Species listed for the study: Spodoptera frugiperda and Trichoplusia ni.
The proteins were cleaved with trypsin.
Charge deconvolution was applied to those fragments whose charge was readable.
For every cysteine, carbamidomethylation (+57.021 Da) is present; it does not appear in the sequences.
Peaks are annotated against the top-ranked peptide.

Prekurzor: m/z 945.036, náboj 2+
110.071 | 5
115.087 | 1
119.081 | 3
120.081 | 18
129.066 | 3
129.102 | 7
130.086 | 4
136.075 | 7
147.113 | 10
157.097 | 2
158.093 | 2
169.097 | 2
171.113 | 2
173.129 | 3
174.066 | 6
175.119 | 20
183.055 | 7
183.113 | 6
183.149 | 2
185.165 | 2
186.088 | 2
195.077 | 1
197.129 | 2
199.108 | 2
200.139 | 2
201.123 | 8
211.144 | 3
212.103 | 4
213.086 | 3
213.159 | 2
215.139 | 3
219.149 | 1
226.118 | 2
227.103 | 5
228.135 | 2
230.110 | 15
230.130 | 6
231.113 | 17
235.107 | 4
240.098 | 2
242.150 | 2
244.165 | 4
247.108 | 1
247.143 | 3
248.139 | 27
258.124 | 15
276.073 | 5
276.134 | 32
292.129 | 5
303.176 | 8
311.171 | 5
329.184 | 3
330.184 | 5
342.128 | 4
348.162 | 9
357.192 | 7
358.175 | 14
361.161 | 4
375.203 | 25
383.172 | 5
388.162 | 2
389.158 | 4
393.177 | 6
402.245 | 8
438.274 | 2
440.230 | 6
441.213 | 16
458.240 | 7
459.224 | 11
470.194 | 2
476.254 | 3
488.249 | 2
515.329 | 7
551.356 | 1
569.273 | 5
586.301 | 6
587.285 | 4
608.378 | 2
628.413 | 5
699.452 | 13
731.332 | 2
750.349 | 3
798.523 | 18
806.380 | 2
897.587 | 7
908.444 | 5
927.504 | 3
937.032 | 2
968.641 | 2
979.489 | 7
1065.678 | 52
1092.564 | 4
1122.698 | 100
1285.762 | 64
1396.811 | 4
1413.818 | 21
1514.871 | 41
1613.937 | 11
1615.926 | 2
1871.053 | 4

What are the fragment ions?
120.08,imm(F)
136.08,imm(Y)
158.09,y(1)-NH3
169.10,int. PA
171.11,int. AV
173.13,int. VT-CO
175.12,y(1)
183.11,int. VT-H2O
185.17,int. LV-CO
200.14,int. VQ-CO
201.12,int. VT
213.16,int. LV
219.15,int. FV-CO
226.12,int. GPA
228.14,int. VQ
247.14,int. FV
248.14,a(2)
258.12,b(2)-H2O
276.13,b(2)
292.13,int. QY
303.18,y(2)
311.17,int. VTQ-H2O
329.18,int. VTQ
357.19,b(3)-H2O
358.18,b(3)-NH3
375.20,b(3)
393.18,int. TQY
402.25,y(3)
438.27,int. PAVVA
458.24,b(4)-H2O
459.22,b(4)-NH3
476.25,b(4)
515.33,y(4)
551.36,int. PAVVAL
586.30,b(5)-H2O
587.29,b(5)-NH3
628.41,y(5)
699.45,y(6)
750.35,b(6)-NH3
798.52,y(7)
806.38,b(7)-H2O
897.59,y(8)
1065.68,y(10)
1122.70,y(11)
1285.76,y(12)
1413.82,y(13)
1514.87,y(14)
1613.94,y(15)

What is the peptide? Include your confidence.
QFVTQYGPAVVALLVQR (confidence 0.99)

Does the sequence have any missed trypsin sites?
Zero.

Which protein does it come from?
Pulmonary surfactant-associated protein B (LOC118265213, A0A9R0EA71, Spodoptera frugiperda), residues 606 to 622; the same sequence is also encoded elsewhere (other genes: 1).